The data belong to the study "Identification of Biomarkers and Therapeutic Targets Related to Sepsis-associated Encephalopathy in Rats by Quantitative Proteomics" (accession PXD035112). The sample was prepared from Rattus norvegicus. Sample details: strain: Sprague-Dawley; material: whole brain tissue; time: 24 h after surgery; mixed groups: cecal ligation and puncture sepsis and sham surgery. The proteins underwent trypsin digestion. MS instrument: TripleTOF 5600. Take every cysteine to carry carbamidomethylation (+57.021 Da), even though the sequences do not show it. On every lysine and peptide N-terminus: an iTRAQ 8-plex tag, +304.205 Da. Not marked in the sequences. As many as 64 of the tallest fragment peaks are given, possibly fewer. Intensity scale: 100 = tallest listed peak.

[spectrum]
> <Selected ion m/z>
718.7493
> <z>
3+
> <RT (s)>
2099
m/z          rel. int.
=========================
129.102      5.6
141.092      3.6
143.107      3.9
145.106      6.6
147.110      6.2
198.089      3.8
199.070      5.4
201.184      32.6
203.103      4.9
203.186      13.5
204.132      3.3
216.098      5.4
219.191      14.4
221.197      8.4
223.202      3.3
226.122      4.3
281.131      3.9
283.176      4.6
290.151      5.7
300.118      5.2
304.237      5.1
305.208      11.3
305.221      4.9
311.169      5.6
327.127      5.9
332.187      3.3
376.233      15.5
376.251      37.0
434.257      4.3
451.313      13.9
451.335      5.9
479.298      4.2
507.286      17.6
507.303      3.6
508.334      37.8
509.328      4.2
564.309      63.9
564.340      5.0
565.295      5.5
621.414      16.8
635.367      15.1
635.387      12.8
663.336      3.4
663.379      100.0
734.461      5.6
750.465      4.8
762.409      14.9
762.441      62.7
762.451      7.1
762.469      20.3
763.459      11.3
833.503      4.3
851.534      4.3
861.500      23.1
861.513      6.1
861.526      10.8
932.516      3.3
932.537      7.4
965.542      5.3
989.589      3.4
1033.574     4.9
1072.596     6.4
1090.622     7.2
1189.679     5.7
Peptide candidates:
* AMGVVVATGVNTEIGK | firm, 99%
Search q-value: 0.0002 | Precursor neutral mass: 2153.226 Da
Interpreted peaks: 451.313 [y1], 508.334 [y2], 621.414 [y3], 750.465 [y4], 965.542 [y6], 376.251 [b1], 507.286 [b2], 564.309 [b3], 663.379 [b4], 762.451 [b5], 861.513 [b6], 932.537 [b7], 1033.574 [b8], 1090.622 [b9], 1189.679 [b10], 833.503 [y5-18], 1072.596 [b9-18], 479.298 [a2], 216.098 [int NT]